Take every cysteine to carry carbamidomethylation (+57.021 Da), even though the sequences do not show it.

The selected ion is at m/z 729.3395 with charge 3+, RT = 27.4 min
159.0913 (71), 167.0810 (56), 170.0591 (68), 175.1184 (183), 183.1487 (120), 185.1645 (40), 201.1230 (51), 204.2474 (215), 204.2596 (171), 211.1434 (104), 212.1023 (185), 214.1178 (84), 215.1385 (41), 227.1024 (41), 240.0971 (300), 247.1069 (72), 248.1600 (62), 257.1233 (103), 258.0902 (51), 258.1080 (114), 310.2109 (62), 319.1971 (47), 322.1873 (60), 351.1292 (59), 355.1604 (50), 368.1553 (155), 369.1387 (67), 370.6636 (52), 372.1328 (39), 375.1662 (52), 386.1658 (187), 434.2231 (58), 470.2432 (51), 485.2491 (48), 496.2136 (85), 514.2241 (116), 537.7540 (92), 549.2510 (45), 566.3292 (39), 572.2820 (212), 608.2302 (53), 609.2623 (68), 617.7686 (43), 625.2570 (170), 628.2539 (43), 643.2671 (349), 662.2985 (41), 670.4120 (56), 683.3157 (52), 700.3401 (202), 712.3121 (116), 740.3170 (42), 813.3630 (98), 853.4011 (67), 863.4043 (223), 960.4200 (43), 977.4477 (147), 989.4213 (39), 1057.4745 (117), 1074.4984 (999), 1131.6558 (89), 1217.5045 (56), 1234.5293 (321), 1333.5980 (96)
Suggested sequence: (ac)-SQQQEPLVCPNYQSYFR
Confidence: high, 85%
Elemental formula: C96H140N26O31S
Precursor error: +3.1 ppm
Share of listed intensity explained: 75%
Cleavages seen: 15 of 16
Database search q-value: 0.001
Measured neutral mass: 2184.997 Da
Assigned peaks: 1074.50 (y8+); 643.27 (b5+); 1234.53 (y9+); 240.10 (b2-H2O+); 863.40 (y6+); 572.28 (y4+); 700.34 (y5+); 386.17 (b3+); 212.10 (internal-PN); 175.12 (y1+); 625.26 (b5-H2O+); 368.16 (b3-H2O+); 977.45 (y7+); 183.15 (internal-PL-CO); 1057.47 (y8-NH3+); 514.22 (b4+); 258.11 (b2+); 211.14 (internal-PL); 257.12 (internal-QQ); 1333.60 (y10+); 537.75 (y8++); 496.21 (b4-H2O+); 369.14 (b3-NH3+); 853.40 (b7+); 310.21 (internal-PLV); 322.19 (y2+); 1217.50 (y9-NH3+); 375.17 (internal-PNY); 683.32 (y5-NH3+); 470.24 (internal-PLVC); 258.09 (internal-CP); 355.16 (internal-QEP); 485.25 (y3+); 960.42 (y7-NH3+); 617.77 (y9++); 740.32 (b6+); 227.10 (internal-EP); 372.13 (internal-CPN)

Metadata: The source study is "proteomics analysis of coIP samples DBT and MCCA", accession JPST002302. Sample origin: Mus musculus. Recorded for this sample: treatment: anti-MCCA antibody pull-down. Digestion was done with trypsin. Instrument: Q Exactive; fragmentation: HCD.